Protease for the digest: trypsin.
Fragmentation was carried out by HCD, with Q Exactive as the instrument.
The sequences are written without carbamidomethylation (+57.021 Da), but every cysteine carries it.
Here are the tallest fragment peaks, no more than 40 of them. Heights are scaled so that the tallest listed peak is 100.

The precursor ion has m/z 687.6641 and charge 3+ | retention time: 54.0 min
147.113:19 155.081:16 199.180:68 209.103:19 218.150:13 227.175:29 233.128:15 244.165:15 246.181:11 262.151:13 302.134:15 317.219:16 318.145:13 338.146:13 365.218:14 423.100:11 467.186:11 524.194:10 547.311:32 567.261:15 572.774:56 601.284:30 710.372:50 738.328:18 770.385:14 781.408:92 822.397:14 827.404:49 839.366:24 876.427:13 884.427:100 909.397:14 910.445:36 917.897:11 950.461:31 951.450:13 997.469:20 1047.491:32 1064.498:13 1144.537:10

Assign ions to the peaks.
{"y1 +K": 147.113, "y2 +V": 246.181, "y3 +A": 317.219, "y5 +TE": 547.311, "y6 +Y": 710.372, "y7 +A": 781.408, "y8 +E": 910.445, "y9 +S": 997.469, "y16^2": 917.897, "b2 +LL": 227.175, "b7": 822.397, "b8 +Q": 950.461, "b9 +N": 1064.498, "y16-17^2": 909.397, "b10-18^2": 567.261, "a2": 199.180, "int. AH": 209.103, "int. TEA": 302.134, "int. EAH": 338.146, "int. EAHE": 467.186}

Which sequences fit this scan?
#1 LLEAHEEQNSEAYTEAVK [very strong, 99%]

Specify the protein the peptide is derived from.
Beta-soluble NSF attachment protein (Napb, P28663), residues 247 to 264.

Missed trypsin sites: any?
Zero missed sites.

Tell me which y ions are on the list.
y1, y2, y3, y5, y6, y7, y8, y9 and y16.